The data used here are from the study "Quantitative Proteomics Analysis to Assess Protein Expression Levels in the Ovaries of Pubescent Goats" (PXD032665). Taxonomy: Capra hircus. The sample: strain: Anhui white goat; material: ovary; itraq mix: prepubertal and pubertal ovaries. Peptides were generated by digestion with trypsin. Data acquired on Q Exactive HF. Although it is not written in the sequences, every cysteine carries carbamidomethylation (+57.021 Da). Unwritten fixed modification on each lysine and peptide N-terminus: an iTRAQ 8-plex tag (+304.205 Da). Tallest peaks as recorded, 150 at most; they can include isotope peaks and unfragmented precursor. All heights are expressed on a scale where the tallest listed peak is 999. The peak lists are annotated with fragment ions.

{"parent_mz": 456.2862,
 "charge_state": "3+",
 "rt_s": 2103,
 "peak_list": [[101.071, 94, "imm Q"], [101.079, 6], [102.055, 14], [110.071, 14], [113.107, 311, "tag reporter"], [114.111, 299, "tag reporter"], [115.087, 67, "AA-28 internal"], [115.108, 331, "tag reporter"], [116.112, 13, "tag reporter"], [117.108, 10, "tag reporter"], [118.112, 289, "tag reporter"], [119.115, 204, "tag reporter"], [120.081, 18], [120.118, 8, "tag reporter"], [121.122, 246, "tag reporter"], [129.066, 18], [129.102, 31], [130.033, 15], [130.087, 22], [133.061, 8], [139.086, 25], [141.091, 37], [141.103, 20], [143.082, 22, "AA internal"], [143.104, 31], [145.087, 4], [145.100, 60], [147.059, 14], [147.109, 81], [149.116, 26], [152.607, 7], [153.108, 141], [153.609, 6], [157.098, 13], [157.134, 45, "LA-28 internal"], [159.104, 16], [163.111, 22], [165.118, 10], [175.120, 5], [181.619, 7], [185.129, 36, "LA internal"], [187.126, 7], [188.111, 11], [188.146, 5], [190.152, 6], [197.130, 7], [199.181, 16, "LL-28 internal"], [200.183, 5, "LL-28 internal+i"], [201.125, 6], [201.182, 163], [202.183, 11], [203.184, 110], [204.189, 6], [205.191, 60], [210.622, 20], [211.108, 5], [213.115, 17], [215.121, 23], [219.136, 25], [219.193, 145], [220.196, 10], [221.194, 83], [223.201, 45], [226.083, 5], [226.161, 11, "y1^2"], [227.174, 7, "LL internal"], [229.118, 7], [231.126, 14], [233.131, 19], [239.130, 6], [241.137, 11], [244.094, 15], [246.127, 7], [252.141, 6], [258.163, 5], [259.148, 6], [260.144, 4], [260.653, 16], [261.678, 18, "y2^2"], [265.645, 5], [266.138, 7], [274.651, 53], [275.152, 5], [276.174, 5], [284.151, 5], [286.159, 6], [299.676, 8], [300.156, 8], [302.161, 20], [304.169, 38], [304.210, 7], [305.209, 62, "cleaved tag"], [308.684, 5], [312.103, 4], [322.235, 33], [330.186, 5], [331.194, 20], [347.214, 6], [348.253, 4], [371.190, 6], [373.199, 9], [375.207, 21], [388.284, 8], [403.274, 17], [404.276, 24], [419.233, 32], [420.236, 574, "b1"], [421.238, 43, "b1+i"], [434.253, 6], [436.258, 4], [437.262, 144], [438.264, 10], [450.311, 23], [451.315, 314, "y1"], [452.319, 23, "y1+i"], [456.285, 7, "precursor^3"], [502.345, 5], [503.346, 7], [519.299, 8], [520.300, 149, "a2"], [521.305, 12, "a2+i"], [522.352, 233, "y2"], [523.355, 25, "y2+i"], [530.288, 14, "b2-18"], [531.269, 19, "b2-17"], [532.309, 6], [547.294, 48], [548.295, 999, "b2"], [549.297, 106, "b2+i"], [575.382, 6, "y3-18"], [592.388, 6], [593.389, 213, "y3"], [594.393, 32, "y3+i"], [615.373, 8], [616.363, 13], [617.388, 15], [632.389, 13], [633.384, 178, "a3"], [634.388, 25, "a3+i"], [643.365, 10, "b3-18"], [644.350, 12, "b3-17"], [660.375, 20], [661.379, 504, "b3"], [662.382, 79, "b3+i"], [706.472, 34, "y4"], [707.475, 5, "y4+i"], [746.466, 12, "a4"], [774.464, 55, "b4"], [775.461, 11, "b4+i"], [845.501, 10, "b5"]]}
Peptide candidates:
1. DQLLAAK, high
Explained intensity: 72%; Observed mass: 1365.837 Da